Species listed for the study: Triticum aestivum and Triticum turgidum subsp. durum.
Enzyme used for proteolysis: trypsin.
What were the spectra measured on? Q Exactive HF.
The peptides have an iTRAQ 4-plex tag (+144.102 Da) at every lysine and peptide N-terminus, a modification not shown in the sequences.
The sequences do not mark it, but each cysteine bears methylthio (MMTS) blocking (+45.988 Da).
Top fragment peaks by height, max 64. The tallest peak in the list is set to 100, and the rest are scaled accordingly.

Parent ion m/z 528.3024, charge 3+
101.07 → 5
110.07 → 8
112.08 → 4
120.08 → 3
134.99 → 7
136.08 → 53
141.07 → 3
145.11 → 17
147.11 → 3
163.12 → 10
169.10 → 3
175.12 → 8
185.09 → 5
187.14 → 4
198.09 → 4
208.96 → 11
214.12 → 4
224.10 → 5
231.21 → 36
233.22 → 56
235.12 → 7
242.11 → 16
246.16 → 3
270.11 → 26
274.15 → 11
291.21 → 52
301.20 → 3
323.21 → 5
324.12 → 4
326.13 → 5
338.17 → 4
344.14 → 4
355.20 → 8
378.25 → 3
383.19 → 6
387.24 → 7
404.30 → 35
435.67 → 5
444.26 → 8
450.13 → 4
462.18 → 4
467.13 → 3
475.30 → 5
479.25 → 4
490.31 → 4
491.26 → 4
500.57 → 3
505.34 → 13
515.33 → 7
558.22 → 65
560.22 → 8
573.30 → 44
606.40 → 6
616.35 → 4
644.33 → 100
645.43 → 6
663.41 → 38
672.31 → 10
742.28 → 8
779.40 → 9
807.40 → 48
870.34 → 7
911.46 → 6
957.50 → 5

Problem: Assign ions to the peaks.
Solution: 644.33 [b(5)]; 136.08 [imm Y]; 291.21 [y(1)]; 807.40 [b(6)]; 573.30 [b(4)]; 663.41 [y(5)]; 404.30 [y(2)]; 145.11 [tag ion]; 505.34 [y(3)]; 274.15 [b(1)]; 779.40 [a(6)]; 444.26 [b(3)]; 387.24 [b(2)]; 606.40 [y(4)]; 323.21 [y(5)-H2O++]; 246.16 [a(1)]

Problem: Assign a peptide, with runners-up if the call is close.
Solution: EIGEAYLGTTIK
Confidence: confident, 99%

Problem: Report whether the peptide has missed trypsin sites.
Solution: Missed cleavages: none.